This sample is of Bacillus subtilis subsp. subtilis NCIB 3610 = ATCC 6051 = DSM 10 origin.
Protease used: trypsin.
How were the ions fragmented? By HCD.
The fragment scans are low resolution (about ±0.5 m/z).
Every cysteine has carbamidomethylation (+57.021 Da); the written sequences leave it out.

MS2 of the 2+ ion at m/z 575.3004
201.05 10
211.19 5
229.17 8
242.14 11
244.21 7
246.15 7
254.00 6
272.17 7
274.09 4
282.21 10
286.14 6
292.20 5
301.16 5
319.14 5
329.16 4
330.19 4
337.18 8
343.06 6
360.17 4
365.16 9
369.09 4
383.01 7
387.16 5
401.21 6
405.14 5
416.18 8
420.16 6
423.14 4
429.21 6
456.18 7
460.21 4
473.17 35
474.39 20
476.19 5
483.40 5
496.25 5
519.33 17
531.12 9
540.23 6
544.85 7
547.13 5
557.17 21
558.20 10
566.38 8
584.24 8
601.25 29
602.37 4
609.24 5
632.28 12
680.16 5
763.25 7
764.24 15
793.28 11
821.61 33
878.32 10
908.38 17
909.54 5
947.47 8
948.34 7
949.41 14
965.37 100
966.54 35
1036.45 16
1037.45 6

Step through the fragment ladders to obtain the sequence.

The precursor is at m/z 575.3004, its charge is 2+, and its neutral mass is 1148.586 Da.

In the y series, reading runs from the C-terminus and begins at water plus a proton (19.018):
y? 319.14: +300.12 = a gap (could be H + Y, or N + W, in either order)
y? 420.16: +101.02 = T
y? 519.33: +99.17 = V
y? 632.28: +112.95 = L/I
y? 878.32: +246.04 = a gap (could be D + M, or F + V, or M(+15.99) + V, in either order)
y? 949.41: +71.09 = A
y? 1036.45: +87.04 = S
From the last y ion to the intact peptide (MH+): 113.14 = L/I

The b series is read from the N-terminus and starts from a proton (1.007):
b2 201.05: +200.04 = a gap (could be A + E, or L/I + S, or T + V, in either order)
b3 272.17: +71.12 = A
b4 387.16: +114.99 = D

The complement of y 632.28 lies 131.16 from b 387.16: M

Together the steps give LSADMLVT[300.12], with each open stretch written as its mass. Read L as L or I.

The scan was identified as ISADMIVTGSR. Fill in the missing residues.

300.12 Da is GSR, whose residues add up to 300.155.
Peptide mass: 1148.586 Da (calculated).

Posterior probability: 99%
Labelled peaks: 519.33: y5; 1036.45: y10; 949.41: y9; 632.28: y6; 201.05: b2; 878.32: y8; 947.47: a10; 566.38: parent-H2O++; 272.17: b3; 254.00: b3-H2O; 1037.45: y10 iso1; 420.16: y4; 319.14: y3; 387.16: b4; 301.16: y3-H2O; 369.09: b4-H2O